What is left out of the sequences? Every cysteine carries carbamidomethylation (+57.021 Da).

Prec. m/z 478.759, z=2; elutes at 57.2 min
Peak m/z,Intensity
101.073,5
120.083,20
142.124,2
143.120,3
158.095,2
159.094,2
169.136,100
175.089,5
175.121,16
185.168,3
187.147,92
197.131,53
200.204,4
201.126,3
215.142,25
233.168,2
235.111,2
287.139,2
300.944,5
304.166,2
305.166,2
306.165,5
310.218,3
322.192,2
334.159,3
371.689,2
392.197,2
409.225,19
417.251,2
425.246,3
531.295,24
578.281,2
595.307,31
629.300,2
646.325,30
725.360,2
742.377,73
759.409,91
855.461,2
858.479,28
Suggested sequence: TLFWSFR, probability 99%
Modified residues: none; Intensity explained: 52%
Explained peaks:
immonium F 120.08
y1-NH3 158.10
immonium W 159.09
y1 175.12
a2 187.15
b2-H2O 197.13
b2 215.14
internal SF 235.11
y2-NH3 305.17
internal FW-CO 306.17
y2 322.19
internal FW 334.16
y5(2+) 371.69
y3-NH3 392.20
y3 409.23
y4-NH3 578.28
y4 595.31
y5 742.38
y6 855.46

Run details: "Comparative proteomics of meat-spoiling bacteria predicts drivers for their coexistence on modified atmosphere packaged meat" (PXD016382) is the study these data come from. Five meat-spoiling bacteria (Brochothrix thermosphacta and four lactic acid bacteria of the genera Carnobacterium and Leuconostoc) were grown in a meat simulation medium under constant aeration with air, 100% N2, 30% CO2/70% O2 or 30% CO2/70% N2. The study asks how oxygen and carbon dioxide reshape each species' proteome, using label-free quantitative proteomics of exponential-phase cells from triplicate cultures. Sample details: material: bacterial cells; medium: meat simulation medium; time: exponential growth phase. The proteins underwent trypsin digestion. Fragmentation was carried out by HCD, with Q Exactive HF-X as the instrument.